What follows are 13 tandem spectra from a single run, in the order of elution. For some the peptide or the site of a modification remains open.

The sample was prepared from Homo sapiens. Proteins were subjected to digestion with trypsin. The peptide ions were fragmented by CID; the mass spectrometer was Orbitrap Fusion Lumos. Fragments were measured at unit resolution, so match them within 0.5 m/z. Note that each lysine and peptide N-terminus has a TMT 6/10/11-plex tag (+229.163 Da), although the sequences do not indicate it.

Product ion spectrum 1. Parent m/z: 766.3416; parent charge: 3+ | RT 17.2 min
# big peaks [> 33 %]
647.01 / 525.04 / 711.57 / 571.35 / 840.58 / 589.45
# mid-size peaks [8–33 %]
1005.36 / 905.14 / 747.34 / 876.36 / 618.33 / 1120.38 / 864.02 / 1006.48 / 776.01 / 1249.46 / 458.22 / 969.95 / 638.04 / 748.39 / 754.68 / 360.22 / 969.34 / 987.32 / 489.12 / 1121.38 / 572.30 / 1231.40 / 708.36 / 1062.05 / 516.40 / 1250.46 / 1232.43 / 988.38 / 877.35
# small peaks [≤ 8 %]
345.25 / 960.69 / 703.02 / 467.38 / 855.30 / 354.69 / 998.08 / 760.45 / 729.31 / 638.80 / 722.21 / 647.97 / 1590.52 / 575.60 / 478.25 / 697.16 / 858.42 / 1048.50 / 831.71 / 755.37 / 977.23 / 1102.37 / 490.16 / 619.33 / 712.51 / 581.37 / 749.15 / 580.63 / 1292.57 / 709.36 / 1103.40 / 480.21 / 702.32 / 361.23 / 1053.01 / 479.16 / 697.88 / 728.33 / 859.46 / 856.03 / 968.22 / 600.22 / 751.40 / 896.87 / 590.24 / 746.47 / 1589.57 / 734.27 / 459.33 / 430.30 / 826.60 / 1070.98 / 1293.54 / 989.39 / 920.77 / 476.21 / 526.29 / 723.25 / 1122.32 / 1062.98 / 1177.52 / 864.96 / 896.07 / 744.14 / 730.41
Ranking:
- DLIHD[Dehydrated]QDEDEEEEEGQR [50%]
- DLIHDQD[Dehydrated]EDEEEEEGQR [40%]
Positional isomers that this scan does not fully resolve.
Neutral mass: 2296.003 Da
Identified fragments, assuming the first: 345.25 -> b1 | 354.69 -> b4 2+ | 360.22 -> y3 | 361.23 -> y3 13C | 430.30 -> a2 | 458.22 -> b2 | 459.33 -> b2 13C | 467.38 -> b6 2+ | 489.12 -> y4 | 490.16 -> y4 13C | 525.04 -> b7 2+ | 571.35 -> b3 | 572.30 -> b3 13C | 589.45 -> b8 2+ | 600.22 -> y5-H2O | 618.33 -> y5 | 619.33 -> y5 13C | 638.04 -> b9-H2O 2+ | 647.01 -> b9 2+ | 708.36 -> b4 | 709.36 -> b4 13C | 711.57 -> b10 2+ | 729.31 -> y6-H2O | 730.41 -> y6-H2O 13C | 747.34 -> y6 | 776.01 -> b11 2+ | 840.58 -> b12 2+ | 858.42 -> y7-H2O | 859.46 -> y7-H2O 13C | 864.02 -> y14 2+ | 876.36 -> y7 | 877.35 -> y7 13C | 905.14 -> b13 2+ | 969.34 -> b14 2+ | 998.08 -> b15 2+ | 1005.36 -> y8 | 1006.48 -> y8 13C | 1048.50 -> b7 | 1062.05 -> b16 2+ | 1102.37 -> y9-H2O | 1120.38 -> y9 | 1121.38 -> y9 13C | 1177.52 -> b8 | 1249.46 -> y10 | 1250.46 -> y10 13C | 1292.57 -> b9 | 1293.54 -> b9 13C | 1589.57 -> y13

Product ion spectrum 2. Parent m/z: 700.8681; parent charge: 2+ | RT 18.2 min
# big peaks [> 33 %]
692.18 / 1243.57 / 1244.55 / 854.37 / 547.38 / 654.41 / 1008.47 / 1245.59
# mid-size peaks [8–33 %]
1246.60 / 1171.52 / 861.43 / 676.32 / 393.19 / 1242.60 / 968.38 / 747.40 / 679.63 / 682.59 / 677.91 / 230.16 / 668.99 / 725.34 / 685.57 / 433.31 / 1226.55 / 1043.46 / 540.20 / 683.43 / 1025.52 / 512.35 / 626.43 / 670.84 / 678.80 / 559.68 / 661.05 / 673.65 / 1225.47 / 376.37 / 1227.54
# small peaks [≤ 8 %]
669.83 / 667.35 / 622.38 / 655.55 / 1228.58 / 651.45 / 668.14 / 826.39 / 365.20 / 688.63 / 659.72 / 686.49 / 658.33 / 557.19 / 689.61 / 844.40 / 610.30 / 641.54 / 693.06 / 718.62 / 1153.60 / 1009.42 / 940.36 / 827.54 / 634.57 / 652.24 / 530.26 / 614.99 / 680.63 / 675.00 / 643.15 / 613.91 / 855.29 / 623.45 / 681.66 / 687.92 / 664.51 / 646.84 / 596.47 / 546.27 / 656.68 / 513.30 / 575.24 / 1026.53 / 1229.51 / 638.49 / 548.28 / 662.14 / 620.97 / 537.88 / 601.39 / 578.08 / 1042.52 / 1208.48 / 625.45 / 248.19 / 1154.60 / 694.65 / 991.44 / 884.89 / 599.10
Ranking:
- M[Dioxidation]FNAENGK [90%]
Precursor error: +3.2 ppm; Explained intensity: 44%; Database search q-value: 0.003; Neutral mass: 1399.722 Da
Identified fragments: 365.20 -> a1 | 376.37 -> y1 | 393.19 -> b1 | 433.31 -> y2 | 512.35 -> a2 | 530.26 -> y3-NH3 | 540.20 -> b2 | 547.38 -> y3 | 548.28 -> y3 13C | 626.43 -> a3 | 654.41 -> b3 | 655.55 -> b3 13C | 658.33 -> y4-H2O | 676.32 -> y4 | 692.18 -> p-H2O 2+ | 725.34 -> b4 | 747.40 -> y5 | 826.39 -> a5 | 844.40 -> y6-NH3 | 854.37 -> b5 | 855.29 -> b5 13C | 861.43 -> y6 | 968.38 -> b6 | 1008.47 -> y7 | 1009.42 -> y7 13C | 1025.52 -> b7 | 1026.53 -> b7 13C

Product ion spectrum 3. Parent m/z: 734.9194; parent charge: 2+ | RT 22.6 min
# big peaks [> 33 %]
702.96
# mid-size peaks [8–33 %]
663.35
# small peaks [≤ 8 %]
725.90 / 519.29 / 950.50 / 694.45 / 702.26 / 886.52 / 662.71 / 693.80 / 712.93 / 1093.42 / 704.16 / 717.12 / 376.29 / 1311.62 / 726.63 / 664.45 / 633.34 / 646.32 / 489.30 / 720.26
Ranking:
- AW[Dioxidation]NTM[Oxidation]VLK [40%]
Neutral mass: 1467.824 Da
Identified fragments: 376.29 -> y1 | 489.30 -> y2 | 519.29 -> b2 | 633.34 -> b3 | 725.90 -> p-H2O 2+ | 950.50 -> y6

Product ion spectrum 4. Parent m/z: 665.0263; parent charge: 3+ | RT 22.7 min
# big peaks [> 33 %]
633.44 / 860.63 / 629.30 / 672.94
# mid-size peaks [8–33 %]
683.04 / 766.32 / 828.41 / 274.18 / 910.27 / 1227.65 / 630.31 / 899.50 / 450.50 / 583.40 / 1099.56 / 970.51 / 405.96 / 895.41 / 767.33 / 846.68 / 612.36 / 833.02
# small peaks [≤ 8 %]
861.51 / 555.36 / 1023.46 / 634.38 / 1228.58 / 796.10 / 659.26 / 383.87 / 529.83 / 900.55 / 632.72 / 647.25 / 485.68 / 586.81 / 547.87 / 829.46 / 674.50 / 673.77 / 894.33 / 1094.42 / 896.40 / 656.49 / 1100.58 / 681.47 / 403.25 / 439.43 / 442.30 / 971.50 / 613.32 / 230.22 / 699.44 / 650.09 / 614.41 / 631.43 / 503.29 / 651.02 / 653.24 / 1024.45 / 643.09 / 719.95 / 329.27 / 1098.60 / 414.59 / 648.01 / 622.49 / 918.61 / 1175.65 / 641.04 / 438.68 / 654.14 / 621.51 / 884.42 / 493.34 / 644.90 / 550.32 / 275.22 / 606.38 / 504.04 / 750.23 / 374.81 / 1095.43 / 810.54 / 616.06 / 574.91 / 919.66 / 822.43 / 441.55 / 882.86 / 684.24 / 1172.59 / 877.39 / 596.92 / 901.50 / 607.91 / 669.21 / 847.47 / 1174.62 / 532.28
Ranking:
- VILGSEAAQ[Deamidated]QHPEEVR [75%]
- VILGSEAAQQ[Deamidated]HPEEVR [25%]
Positional isomers that this scan does not fully resolve.
Neutral mass: 1992.057 Da
Identified fragments, assuming the first: 274.18 -> y2 | 329.27 -> b1 | 403.25 -> y3 | 442.30 -> b2 | 450.50 -> b7 2+ | 532.28 -> y4 | 555.36 -> b3 | 583.40 -> y10 2+ | 612.36 -> b4 | 613.32 -> b4 13C | 629.30 -> y5 | 630.31 -> y5 13C | 683.04 -> b11 2+ | 699.44 -> b5 | 766.32 -> y6 | 767.33 -> y6 13C | 828.41 -> b6 | 829.46 -> b6 13C | 833.02 -> y15 2+ | 860.63 -> b14 2+ | 877.39 -> y7-NH3 | 894.33 -> y7 | 899.50 -> b7 | 900.55 -> b7 13C | 910.27 -> b15 2+ | 970.51 -> b8 | 971.50 -> b8 13C | 1023.46 -> y8 | 1024.45 -> y8 13C | 1094.42 -> y9 | 1095.43 -> y9 13C | 1099.56 -> b9 | 1100.58 -> b9 13C | 1227.65 -> b10 | 1228.58 -> b10 13C

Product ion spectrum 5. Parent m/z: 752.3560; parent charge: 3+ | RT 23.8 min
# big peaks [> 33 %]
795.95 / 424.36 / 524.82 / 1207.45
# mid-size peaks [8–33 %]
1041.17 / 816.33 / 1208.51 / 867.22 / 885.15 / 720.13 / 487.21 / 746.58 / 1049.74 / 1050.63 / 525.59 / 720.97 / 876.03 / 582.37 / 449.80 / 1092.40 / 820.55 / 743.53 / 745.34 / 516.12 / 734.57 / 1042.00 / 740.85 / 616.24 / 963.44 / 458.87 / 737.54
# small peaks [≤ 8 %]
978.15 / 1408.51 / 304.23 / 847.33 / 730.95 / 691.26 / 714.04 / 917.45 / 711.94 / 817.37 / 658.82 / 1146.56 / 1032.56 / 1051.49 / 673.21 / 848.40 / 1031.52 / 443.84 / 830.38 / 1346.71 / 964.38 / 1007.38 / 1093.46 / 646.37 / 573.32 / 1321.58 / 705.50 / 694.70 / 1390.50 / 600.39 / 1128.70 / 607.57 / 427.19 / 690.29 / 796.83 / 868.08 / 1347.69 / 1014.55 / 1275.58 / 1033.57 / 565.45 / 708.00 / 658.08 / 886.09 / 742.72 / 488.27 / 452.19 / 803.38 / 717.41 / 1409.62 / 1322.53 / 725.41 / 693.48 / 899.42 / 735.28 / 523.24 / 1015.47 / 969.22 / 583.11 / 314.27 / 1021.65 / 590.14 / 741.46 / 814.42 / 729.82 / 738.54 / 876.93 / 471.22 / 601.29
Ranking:
- AADEEAFEDNSE[Dehydrated]EYIRR [35%]
- AADEEAFEDNSEE[Dehydrated]YIRR [35%]
- AADEEAFEDNS[Dehydrated]EEYIRR [20%]
Positional isomers that this scan does not fully resolve.
Neutral mass: 2254.046 Da
Identified fragments, assuming the first: 424.36 -> y6 2+ | 427.19 -> y3-NH3 | 487.21 -> b3 | 488.27 -> b3 13C | 524.82 -> y8 2+ | 582.37 -> y9 2+ | 616.24 -> b4 | 720.13 -> y11 2+ | 745.34 -> b5 | 746.58 -> p-H2O 3+ | 816.33 -> b6 | 817.37 -> b6 13C | 820.55 -> y13 2+ | 830.38 -> y6-NH3 | 847.33 -> y6 | 876.03 -> y14-H2O 2+ | 885.15 -> y14 2+ | 963.44 -> b7 | 964.38 -> b7 13C | 1041.17 -> b16 2+ | 1092.40 -> b8 | 1093.46 -> b8 13C | 1207.45 -> b9 | 1208.51 -> b9 13C | 1321.58 -> b10 | 1322.53 -> b10 13C | 1390.50 -> b11-H2O | 1408.51 -> b11 | 1409.62 -> b11 13C

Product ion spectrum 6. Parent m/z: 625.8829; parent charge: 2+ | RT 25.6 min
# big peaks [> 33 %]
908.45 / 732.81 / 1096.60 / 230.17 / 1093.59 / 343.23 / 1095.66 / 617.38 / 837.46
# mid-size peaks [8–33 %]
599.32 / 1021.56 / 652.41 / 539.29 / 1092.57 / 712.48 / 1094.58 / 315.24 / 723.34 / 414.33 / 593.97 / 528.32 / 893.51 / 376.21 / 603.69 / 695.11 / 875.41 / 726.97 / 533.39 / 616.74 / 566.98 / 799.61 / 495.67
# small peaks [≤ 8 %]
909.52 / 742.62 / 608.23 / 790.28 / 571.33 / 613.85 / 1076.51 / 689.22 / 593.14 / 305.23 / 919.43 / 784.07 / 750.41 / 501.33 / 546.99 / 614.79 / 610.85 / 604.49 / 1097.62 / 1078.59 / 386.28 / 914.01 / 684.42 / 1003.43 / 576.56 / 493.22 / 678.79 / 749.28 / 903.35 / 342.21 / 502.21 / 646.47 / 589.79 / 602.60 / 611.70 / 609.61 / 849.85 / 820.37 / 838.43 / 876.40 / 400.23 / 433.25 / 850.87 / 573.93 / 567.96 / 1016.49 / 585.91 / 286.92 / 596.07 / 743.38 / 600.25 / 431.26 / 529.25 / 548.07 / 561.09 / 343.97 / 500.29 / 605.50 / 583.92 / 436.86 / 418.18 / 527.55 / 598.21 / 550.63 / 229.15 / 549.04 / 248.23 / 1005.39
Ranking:
- IANAIM[Dioxidation]K [90%]
Precursor error: +3.4 ppm; Explained intensity: 40%; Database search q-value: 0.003; Neutral mass: 1249.751 Da
Identified fragments: 315.24 -> a1 | 343.23 -> b1 | 376.21 -> y1 | 386.28 -> a2 | 414.33 -> b2 | 500.29 -> a3 | 528.32 -> b3 | 529.25 -> b3 13C | 539.29 -> y2 | 571.33 -> a4 | 599.32 -> b4 | 600.25 -> b4 13C | 616.74 -> p-H2O 2+ | 652.41 -> y3 | 684.42 -> a5 | 712.48 -> b5 | 723.34 -> y4 | 837.46 -> y5 | 838.43 -> y5 13C | 875.41 -> b6 | 876.40 -> b6 13C | 908.45 -> y6 | 909.52 -> y6 13C

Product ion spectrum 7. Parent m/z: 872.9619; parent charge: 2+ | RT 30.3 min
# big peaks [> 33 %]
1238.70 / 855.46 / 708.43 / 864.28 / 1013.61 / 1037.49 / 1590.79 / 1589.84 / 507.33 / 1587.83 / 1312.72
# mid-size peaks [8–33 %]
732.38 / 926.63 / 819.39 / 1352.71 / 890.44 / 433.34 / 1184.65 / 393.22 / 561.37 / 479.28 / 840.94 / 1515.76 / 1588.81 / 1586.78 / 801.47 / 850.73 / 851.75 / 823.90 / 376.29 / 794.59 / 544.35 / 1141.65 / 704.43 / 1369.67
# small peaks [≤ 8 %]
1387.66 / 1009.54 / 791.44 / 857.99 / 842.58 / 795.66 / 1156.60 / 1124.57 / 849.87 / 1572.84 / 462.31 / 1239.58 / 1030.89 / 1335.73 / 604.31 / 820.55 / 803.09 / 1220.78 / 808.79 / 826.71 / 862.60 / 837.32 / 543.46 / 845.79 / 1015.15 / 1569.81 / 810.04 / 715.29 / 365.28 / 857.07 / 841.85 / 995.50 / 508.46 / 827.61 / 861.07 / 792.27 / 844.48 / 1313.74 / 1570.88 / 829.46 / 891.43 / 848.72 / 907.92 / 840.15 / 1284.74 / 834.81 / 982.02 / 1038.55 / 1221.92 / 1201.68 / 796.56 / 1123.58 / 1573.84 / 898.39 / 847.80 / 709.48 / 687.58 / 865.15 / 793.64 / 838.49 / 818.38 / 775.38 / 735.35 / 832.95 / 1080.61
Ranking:
- M[Dioxidation]NPQSAFFQGK [90%]
Precursor error: +4.2 ppm; Explained intensity: 68%; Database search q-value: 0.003; Neutral mass: 1743.909 Da
Identified fragments: 365.28 -> a1 | 376.29 -> y1 | 393.22 -> b1 | 433.34 -> y2 | 479.28 -> a2 | 507.33 -> b2 or y7 2+ | 543.46 -> y3-H2O | 544.35 -> y3-NH3 | 561.37 -> y3 | 604.31 -> b3 | 704.43 -> a4 | 708.43 -> y4 | 709.48 -> y4 13C | 715.29 -> b4-NH3 | 732.38 -> b4 | 791.44 -> a5 | 801.47 -> b5-H2O | 819.39 -> b5 | 820.55 -> b5 13C | 855.46 -> y5 | 864.28 -> p-H2O 2+ | 890.44 -> b6 | 891.43 -> b6 13C | 926.63 -> y6 | 995.50 -> y7-H2O | 1009.54 -> a7 | 1013.61 -> y7 | 1037.49 -> b7 | 1038.55 -> b7 13C | 1123.58 -> y8-H2O | 1124.57 -> y8-NH3 | 1141.65 -> y8 | 1156.60 -> a8 | 1184.65 -> b8 | 1220.78 -> y9-H2O | 1221.92 -> y9-H2O 13C | 1238.70 -> y9 | 1239.58 -> y9 13C | 1312.72 -> b9 | 1313.74 -> b9 13C | 1335.73 -> y10-NH3 | 1352.71 -> y10 | 1369.67 -> b10

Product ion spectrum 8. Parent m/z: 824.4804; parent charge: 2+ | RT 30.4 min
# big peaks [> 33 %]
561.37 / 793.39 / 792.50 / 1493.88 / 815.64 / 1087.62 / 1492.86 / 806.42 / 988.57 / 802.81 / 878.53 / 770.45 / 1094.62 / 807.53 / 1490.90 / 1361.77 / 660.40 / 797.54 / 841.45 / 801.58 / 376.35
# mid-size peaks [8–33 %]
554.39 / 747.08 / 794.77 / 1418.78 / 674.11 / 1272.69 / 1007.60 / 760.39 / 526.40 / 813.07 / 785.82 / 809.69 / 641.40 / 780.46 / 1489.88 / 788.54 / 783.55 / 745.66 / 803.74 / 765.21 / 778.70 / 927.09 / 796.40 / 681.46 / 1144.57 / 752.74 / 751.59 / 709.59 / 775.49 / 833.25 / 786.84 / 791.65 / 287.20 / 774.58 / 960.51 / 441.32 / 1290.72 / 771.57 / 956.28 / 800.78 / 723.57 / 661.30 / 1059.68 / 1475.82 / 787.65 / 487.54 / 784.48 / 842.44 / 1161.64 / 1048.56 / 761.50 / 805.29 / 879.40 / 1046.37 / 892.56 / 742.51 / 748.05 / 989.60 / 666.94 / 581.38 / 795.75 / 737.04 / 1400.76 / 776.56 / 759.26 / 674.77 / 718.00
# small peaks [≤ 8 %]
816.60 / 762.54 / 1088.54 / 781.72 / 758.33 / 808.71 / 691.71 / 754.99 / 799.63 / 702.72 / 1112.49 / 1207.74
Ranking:
- GPGLSQ[Deamidated]AFVGQK [99%]
Precursor error: +3.9 ppm; Explained intensity: 41%; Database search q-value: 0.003; Neutral mass: 1646.946 Da
Identified fragments: 287.20 -> b1 | 376.35 -> y1 | 441.32 -> b3 | 526.40 -> a4 | 554.39 -> b4 | 561.37 -> y3 | 641.40 -> b5 | 660.40 -> y4 | 661.30 -> y4 13C | 681.46 -> y11 2+ | 770.45 -> b6 | 771.57 -> b6 13C | 807.53 -> y5 | 808.71 -> y5 13C | 815.64 -> p-H2O 2+ | 841.45 -> b7 | 842.44 -> b7 13C | 878.53 -> y6 | 879.40 -> y6 13C | 960.51 -> a8 | 988.57 -> b8 | 989.60 -> b8 13C | 1007.60 -> y7 | 1087.62 -> b9 | 1088.54 -> b9 13C | 1094.62 -> y8 | 1144.57 -> b10 | 1207.74 -> y9 | 1272.69 -> b11 | 1361.77 -> y11

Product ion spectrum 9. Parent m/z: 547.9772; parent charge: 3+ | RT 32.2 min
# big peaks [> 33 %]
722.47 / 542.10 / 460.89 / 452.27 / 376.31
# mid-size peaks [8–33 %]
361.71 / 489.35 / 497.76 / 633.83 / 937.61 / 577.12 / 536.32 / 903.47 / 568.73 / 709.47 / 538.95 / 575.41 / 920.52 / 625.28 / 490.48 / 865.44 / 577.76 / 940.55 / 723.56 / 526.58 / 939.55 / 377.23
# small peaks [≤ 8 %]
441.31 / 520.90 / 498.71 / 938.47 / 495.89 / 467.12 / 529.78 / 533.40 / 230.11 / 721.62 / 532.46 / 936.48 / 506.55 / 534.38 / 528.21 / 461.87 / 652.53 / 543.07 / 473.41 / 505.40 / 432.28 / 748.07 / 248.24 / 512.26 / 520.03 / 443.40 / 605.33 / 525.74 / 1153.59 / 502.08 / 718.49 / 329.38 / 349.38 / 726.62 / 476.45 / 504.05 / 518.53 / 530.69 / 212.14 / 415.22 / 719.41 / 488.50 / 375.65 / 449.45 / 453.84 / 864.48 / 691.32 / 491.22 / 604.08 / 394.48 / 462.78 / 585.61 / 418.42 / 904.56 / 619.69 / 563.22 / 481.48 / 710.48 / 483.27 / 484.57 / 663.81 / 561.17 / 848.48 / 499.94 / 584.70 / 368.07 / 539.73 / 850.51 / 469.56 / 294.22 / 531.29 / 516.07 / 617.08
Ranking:
- VFVM[Oxidation]PNGM[Dioxidation]LK [90%]
Precursor error: +3.8 ppm; Explained intensity: 53%; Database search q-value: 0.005; Neutral mass: 1640.910 Da
Identified fragments: 329.38 -> b1 | 361.71 -> b4 2+ | 376.31 -> y1 | 377.23 -> y1 13C | 460.89 -> y6 2+ | 476.45 -> b2 | 489.35 -> y2 | 495.89 -> b7 2+ | 542.10 -> p-H2O 3+ | 575.41 -> b3 | 577.12 -> b8 2+ | 633.83 -> b9 2+ | 652.53 -> y3 | 709.47 -> y4 | 710.48 -> y4 13C | 722.47 -> b4 | 723.56 -> b4 13C | 903.47 -> y6-NH3 | 904.56 -> y6-NH3 13C | 920.52 -> y6 | 1153.59 -> b8

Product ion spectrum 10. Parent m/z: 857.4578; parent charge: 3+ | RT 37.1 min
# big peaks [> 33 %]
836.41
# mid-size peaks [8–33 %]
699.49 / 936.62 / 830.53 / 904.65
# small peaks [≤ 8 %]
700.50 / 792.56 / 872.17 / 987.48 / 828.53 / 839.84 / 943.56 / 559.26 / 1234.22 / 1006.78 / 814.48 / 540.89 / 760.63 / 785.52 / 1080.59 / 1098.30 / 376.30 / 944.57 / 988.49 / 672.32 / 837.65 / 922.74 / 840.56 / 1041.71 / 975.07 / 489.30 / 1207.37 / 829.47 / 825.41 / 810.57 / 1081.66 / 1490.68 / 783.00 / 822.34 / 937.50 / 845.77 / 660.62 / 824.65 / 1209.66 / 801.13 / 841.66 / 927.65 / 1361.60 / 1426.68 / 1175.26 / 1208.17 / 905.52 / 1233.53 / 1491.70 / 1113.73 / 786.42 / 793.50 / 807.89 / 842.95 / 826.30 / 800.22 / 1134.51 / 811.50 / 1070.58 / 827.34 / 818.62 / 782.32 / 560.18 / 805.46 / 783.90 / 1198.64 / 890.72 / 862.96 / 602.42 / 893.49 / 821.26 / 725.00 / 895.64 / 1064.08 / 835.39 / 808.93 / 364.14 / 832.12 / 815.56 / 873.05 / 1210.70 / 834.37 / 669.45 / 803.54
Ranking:
- N[Deamidated]VDLLSDM[Oxidation]VQEHDEPILK [95%]
Precursor error: +6.4 ppm; Explained intensity: 37%; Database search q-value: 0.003; Neutral mass: 2569.352 Da
Identified fragments: 376.30 -> y1 | 489.30 -> y2 | 540.89 -> y7 2+ | 559.26 -> b3 | 560.18 -> b3 13C | 672.32 -> b4 | 699.49 -> y4 | 700.50 -> y4 13C | 785.52 -> b5 | 786.42 -> b5 13C | 792.56 -> y11 2+ | 810.57 -> y5-H2O | 811.50 -> y5-H2O 13C | 814.48 -> b12 2+ | 828.53 -> y5 | 829.47 -> y5 13C | 936.62 -> b14 2+ | 943.56 -> y6 | 944.57 -> y6 13C | 987.48 -> b7 | 988.49 -> b7 13C | 1006.78 -> y15 2+ | 1041.71 -> b16 2+ | 1080.59 -> y7 | 1081.66 -> y7 13C | 1490.68 -> b11 | 1491.70 -> b11 13C

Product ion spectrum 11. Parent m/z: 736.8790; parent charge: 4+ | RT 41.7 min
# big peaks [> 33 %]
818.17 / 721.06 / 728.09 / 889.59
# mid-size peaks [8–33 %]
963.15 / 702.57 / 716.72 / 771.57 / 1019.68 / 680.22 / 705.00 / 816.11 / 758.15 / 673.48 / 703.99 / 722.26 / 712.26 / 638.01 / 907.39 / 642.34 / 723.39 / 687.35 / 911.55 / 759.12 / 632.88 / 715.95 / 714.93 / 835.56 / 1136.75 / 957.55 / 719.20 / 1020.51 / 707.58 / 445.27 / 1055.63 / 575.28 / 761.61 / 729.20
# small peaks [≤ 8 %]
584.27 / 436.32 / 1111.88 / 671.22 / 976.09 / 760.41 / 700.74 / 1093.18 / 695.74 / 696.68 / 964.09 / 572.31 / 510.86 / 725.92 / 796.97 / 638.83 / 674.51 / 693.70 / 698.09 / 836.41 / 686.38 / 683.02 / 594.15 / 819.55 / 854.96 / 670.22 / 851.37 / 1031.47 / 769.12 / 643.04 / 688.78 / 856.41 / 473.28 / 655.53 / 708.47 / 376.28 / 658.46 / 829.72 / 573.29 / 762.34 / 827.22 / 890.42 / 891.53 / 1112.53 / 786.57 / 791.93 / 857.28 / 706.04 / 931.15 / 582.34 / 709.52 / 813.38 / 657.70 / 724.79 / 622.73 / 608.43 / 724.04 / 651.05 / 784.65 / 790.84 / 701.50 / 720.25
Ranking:
- TQLTSM[Oxidation]LMM[Dioxidation]NLESRPVIFEDVGR [55%]
- TQLTSM[Oxidation]LM[Dioxidation]MNLESRPVIFEDVGR [30%]
Positional isomers that this scan does not fully resolve.
Neutral mass: 2943.487 Da
Identified fragments, assuming the first: 572.31 -> b3 | 575.28 -> y5 | 638.01 -> y11 2+ | 673.48 -> b4 | 674.51 -> b4 13C | 680.22 -> y17 3+ | 702.57 -> y12 2+ | 760.41 -> b5 | 771.57 -> b11 2+ | 816.11 -> y14 2+ | 835.56 -> y7 | 836.41 -> y7 13C | 907.39 -> b6 | 957.55 -> b14 2+ | 963.15 -> y16 2+ | 1019.68 -> y17 2+ | 1031.47 -> y9 | 1055.63 -> b16 2+ | 1136.75 -> y19 2+

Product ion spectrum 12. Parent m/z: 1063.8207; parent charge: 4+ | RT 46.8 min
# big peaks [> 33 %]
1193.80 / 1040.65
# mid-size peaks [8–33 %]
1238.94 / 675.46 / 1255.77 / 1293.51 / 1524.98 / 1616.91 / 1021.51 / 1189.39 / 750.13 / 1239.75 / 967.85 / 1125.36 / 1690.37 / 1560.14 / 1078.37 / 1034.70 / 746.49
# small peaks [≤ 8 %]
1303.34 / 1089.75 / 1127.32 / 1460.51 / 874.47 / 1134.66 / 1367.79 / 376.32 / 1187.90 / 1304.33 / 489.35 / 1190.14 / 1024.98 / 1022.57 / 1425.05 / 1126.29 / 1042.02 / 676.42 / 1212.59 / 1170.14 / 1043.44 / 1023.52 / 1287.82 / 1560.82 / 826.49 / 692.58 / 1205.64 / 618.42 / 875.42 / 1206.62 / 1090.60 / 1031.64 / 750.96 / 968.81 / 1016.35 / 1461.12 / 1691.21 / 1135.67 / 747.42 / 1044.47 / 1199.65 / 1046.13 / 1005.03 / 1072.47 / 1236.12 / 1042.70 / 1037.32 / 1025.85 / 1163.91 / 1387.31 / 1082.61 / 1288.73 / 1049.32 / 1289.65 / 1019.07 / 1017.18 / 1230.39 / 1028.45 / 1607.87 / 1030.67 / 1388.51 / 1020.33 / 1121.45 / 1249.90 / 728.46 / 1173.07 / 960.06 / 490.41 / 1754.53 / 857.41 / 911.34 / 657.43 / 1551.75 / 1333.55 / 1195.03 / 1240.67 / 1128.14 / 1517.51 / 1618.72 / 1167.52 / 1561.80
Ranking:
- M[Oxidation]LVVLLQANRDPD[Dehydrated]AGIDEAQVEQDAQALFQAGELK [35%]
- M[Oxidation]LVVLLQANRDPDAGID[Dehydrated]EAQVEQDAQALFQAGELK [30%]
- M[Oxidation]LVVLLQANRD[Dehydrated]PDAGIDEAQVEQDAQALFQAGELK [15%]
Positional isomers that this scan does not fully resolve.
Neutral mass: 4251.254 Da
Identified fragments, assuming the first: 376.32 -> y1 | 489.35 -> y2 | 618.42 -> y3 | 675.46 -> y4 | 676.42 -> y4 13C | 692.58 -> b10 2+ | 746.49 -> y5 | 747.42 -> y5 13C | 750.13 -> b11 2+ | 874.47 -> y6 | 875.42 -> y6 13C | 967.85 -> b16 2+ | 1021.51 -> y7 | 1022.57 -> y7 13C | 1024.98 -> b17 2+ | 1042.70 -> b7 | 1089.75 -> b18 2+ | 1125.36 -> b19 2+ | 1134.66 -> y8 | 1135.67 -> y8 13C | 1189.39 -> b20 2+ | 1205.64 -> y9 | 1206.62 -> y9 13C | 1238.94 -> b21 2+ | 1303.34 -> b22 2+ | 1560.14 -> b27 2+

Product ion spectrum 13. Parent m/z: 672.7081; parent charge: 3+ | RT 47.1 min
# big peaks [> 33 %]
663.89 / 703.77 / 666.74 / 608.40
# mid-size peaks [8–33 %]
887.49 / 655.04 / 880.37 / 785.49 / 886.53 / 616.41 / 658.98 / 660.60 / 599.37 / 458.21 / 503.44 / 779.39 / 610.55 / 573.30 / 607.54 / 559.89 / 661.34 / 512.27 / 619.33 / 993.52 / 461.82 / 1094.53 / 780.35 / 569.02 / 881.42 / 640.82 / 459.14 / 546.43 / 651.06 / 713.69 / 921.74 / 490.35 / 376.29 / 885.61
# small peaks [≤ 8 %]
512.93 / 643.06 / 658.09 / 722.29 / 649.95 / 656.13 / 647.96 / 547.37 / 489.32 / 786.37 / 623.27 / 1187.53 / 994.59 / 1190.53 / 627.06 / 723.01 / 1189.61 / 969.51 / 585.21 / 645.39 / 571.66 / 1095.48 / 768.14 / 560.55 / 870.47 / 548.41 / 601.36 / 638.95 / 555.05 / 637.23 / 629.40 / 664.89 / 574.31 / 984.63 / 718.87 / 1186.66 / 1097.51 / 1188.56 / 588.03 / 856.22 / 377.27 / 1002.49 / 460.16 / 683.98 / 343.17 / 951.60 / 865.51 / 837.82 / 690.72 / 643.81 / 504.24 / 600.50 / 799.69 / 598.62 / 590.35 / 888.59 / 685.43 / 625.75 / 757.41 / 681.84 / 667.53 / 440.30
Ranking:
- IDDVLHTLTGAM[Dioxidation]SLLR [80%]
Neutral mass: 2015.102 Da
Identified fragments: 343.17 -> b1 | 440.30 -> b2-H2O | 458.21 -> b2 | 461.82 -> b6 2+ | 512.27 -> b7 2+ | 559.89 -> b8-H2O 2+ | 569.02 -> b8 2+ | 573.30 -> b3 | 574.31 -> b3 13C | 610.55 -> b9-H2O 2+ | 616.41 -> y11 2+ | 619.33 -> b9 2+ | 663.89 -> y12-H2O 2+ | 666.74 -> p-H2O 3+ | 779.39 -> y7 | 780.35 -> y7 13C | 785.49 -> b5 | 786.37 -> b5 13C | 880.37 -> y8 | 881.42 -> y8 13C | 921.74 -> b15 2+ | 993.52 -> y9 | 994.59 -> y9 13C | 1094.53 -> y10 | 1095.48 -> y10 13C